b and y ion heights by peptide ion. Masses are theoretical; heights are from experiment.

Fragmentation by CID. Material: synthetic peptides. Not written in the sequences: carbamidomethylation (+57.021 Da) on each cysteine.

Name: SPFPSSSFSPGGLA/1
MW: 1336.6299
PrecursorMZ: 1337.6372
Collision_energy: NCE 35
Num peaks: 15
414.235 6 y5
429.213 2 b4
501.267 10 y6
516.245 3 b5
735.367 3 y8
822.399 8 y9
837.378 6 b8
924.410 32 b9
1006.484 100 y11
1021.463 6 b10
1078.484 2 b11
1135.505 10 b12
1153.552 30 y12
1248.589 65 b13
1250.605 7 y13

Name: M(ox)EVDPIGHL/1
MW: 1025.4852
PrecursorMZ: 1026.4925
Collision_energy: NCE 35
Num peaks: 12
326.182 6 y3
376.154 3 b3
439.266 2 y4
491.181 5 b4
536.319 100 y5
588.233 2 b5
651.346 18 y6
701.317 12 b6
750.414 15 y7
758.339 14 b7
879.457 1 y8
895.398 49 b8

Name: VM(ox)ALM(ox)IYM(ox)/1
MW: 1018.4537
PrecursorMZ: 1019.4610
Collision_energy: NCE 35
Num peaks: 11
318.148 2 b3
329.117 6 y2
431.232 7 b4
442.201 4 y3
578.268 30 b5
589.236 31 y4
691.352 100 b6
702.320 10 y5
773.357 23 y6
854.415 100 b7
920.393 6 y7

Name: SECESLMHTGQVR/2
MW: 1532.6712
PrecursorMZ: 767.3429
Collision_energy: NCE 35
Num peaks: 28
274.187 3 y2
349.191 1 y6^2
377.113 10 b3
402.246 3 y3
414.711 5 y7^2
459.267 31 y4
506.155 8 b4
514.769 8 y9^2
560.315 59 y5
579.290 5 y10^2
593.187 5 b5
630.753 2 b11^2
659.306 70 y11^2
680.287 5 b12^2
697.374 100 y6
706.271 10 b6
723.827 6 y12^2
828.414 77 y7
837.312 8 b7
941.499 24 y8
974.371 30 b8
1028.531 38 y9
1075.418 19 b9
1132.440 4 b10
1157.573 13 y10
1260.498 7 b11
1317.604 5 y11
1359.567 14 b12

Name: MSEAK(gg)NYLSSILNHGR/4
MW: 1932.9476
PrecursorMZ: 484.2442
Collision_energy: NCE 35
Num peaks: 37
175.119 1 y1
199.447 2 y5^3
219.080 5 b2
242.125 1 y4^2
295.163 2 y8^3
298.667 2 y5^2
331.152 4 b5^2
332.858 4 y9^3
348.122 3 b3
355.209 5 y6^2
369.199 3 y3
387.212 4 y10^3
388.174 4 b6^2
398.725 12 y7^2
419.159 6 b4
425.226 6 y11^3
442.241 87 y8^2
469.705 22 b7^2
498.783 98 y9^2
505.939 8 y12^3
526.247 11 b8^2
529.618 13 y13^3
569.763 3 b9^2
572.632 21 y14^3
580.315 19 y10^2
587.286 2 b15^3
596.326 24 y5
601.643 100 y15^3
637.336 9 y11^2
661.297 7 b5
669.822 2 b11^2
709.410 1 y6
758.405 5 y12^2
775.340 2 b6
793.924 2 y13^2
796.442 1 y7
938.404 2 b7

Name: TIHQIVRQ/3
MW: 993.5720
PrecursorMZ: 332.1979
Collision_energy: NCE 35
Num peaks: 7
215.139 11 b2
303.178 16 y2
322.198 16 y5^2
390.727 100 y6^2
402.246 26 y3
424.759 5 b7^2
447.269 53 y7^2